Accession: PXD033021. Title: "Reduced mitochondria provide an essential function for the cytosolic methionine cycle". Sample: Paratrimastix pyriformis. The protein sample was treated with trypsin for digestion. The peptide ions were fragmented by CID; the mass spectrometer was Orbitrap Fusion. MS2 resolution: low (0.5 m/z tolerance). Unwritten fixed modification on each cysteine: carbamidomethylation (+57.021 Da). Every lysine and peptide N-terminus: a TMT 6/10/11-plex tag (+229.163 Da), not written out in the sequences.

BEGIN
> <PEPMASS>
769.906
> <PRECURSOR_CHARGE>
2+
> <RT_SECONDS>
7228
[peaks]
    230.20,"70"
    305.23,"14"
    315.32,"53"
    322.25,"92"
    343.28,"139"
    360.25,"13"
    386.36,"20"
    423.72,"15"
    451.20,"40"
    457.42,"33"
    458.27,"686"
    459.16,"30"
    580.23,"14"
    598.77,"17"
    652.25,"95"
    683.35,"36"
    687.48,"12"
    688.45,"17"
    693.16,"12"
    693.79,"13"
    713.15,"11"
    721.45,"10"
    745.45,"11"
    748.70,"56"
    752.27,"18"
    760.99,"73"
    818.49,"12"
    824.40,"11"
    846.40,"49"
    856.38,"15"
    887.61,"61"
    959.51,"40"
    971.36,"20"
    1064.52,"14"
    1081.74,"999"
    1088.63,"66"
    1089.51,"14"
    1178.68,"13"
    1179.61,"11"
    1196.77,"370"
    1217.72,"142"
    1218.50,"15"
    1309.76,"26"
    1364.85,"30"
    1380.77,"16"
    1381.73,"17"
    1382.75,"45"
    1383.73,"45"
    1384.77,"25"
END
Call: LDPQYLEEFR
Match probability: 0.99
PTMs: only the fixed ones; Bond coverage: 8 of 9; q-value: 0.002; Taxon: Paratrimastix pyriformis; Precursor neutral mass: 1537.797 Da
Annotated peaks:
322.25,y2
451.20,y3
1081.74,y8
1196.77,y9
343.28,b1
458.27,b2
683.35,b4
846.40,b5
959.51,b6
1088.63,b7
1217.72,b8
1364.85,b9
315.32,a1
760.99,precursor-18^2+
459.16,b2 iso1
1089.51,b7 iso1